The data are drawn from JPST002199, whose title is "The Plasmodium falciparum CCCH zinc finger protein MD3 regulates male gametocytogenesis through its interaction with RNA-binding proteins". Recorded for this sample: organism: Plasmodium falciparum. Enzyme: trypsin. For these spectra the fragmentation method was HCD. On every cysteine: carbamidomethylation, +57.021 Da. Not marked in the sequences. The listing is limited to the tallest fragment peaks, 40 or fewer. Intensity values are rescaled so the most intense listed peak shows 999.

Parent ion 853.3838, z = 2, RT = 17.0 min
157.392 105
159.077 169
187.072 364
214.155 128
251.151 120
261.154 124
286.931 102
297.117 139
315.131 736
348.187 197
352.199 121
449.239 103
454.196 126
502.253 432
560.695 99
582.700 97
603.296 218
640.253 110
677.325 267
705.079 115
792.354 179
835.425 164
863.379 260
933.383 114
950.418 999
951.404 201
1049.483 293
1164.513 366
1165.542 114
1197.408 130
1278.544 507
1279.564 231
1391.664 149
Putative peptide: GEQLNDVSADNNTSNK
Chance of being right: 0.99
PTMs: none
Cleavages seen: 12 of 15
Neutral mass: 1704.753 Da
What each peak is: a2 159.077 | b2 187.072 | y2 261.154 | b3-H2O 297.117 | b3 315.131 | y3 348.187 | y4 449.239 | b6-NH3 640.253 | y6 677.325 | y7 792.354 | y8 863.379 | y9-NH3 933.383 | y9 950.418 | y10 1049.483 | y11 1164.513 | y12 1278.544 | y13 1391.664